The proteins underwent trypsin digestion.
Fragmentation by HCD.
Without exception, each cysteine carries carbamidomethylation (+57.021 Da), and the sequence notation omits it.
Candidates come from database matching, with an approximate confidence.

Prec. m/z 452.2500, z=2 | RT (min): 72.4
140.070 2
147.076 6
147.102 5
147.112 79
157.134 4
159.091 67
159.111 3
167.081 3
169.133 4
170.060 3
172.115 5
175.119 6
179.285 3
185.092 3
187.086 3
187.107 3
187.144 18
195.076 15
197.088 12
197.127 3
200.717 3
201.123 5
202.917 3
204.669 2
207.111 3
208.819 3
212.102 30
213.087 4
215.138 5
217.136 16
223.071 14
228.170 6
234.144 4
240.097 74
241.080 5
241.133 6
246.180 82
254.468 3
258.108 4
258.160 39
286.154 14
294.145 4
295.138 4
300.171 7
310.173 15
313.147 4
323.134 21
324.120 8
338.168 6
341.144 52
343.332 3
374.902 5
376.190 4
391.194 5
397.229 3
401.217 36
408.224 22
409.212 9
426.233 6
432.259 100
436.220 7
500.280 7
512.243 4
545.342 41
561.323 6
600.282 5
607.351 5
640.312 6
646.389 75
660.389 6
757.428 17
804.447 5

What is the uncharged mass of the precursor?
Result 902.485 Da; calc: (m/z − 1.00728) × 2.

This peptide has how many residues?
Residue count: 7.

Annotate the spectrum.
y(1) +K (147.11), y(2) +V (246.18), y(3) +W (432.26), y(4) +L (545.34), y(5) +T (646.39), b(2) +EQ (258.11), y(2)-H2O (228.17), y(6)-NH3 (757.43), b(2)-H2O (240.10), b(2)-NH3 (241.08), b(3)-H2O (341.14), b(5)-H2O (640.31), int(TL-CO) (187.14), int(TL-H2O) (197.13), int(TL) (215.14), int(WV-CO) (258.16), int(WV) (286.15), int(LW) (300.17), int(TLW) (401.22), immonium W (159.09)

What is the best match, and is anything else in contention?
EQTLWVK - very strong, 99%

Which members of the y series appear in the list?
y1, y2, y3, y4 and y5.

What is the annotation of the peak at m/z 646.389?
The ion y(5) gives the peak at m/z 646.389; it corresponds to the last 5 residues (TLWVK), charge 1+.